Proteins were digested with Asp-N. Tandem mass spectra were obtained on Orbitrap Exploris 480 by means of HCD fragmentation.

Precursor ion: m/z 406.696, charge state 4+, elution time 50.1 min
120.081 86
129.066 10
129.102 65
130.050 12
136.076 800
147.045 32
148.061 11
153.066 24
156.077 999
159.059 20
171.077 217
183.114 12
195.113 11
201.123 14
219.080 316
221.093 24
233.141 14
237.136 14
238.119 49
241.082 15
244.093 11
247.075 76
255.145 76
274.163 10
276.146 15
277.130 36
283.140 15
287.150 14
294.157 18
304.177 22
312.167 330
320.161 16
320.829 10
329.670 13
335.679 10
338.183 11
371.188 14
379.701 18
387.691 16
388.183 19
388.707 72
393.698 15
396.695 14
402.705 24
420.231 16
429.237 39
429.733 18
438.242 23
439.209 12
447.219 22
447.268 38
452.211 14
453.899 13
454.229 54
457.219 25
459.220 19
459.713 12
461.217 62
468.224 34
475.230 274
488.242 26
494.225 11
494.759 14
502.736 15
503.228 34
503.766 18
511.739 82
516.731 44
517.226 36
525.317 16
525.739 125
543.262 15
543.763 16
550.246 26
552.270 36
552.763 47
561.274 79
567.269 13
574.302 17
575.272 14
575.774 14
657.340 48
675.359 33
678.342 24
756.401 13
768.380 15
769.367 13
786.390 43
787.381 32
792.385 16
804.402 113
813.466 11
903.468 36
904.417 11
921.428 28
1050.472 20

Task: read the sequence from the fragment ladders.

The precursor's neutral mass is 1622.755 Da, given m/z 406.696 and charge 4+.

y series from the C-terminal end, starting value H2O + H+ (19.018):
y1 156.077: +137.059 = H
y2 255.145: +99.068 = V
y3 312.167: +57.022 = G
y4 475.230: +163.063 = Y
y5 574.302: +99.072 = V
Step from the last y ion to MH+: 1049.46 = an unresolved gap

b fragments, read from the N-terminus, starting with one proton (1.007):
b2 247.075: +246.068 = a gap consistent with D + M
b4 550.246: +303.171 = a gap consistent with F + R
b5 678.342: +128.096 = K
b6 792.385: +114.043 = N
b7 921.428: +129.043 = E
b8 1050.472: +129.044 = E

From these steps alone: [gap 246.068][gap 303.171]KNEEVYGVH.

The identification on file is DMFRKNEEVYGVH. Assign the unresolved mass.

Gap 246.068 -> DM (246.067)
Gap 303.171 -> FR (303.170)
The whole peptide comes to 1622.751 Da, against 1622.755 measured.

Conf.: 99%
Peaks accounted for:
y1	156.08
Y immonium	136.08
y3	312.17
a2	219.08
y4	475.23
b8++	525.74
F immonium	120.08
y2	255.15
b2	247.08
b7++	461.22
y4++	238.12
b8-H2O++	516.73
b8-NH3++	517.23
b7	921.43
b4	550.25
y4-H2O	457.22
YG internal	221.09
b5	678.34
FR internal	304.18
b8	1050.47
b6-NH3++	388.18
y3-H2O	294.16
y5	574.30
b6	792.39
b6-H2O++	387.69
VYG internal	320.16
y2-H2O	237.14
b9++ isotope	575.77
b7-H2O++	452.21
b9++	575.27
b6++	396.70
NE internal	244.09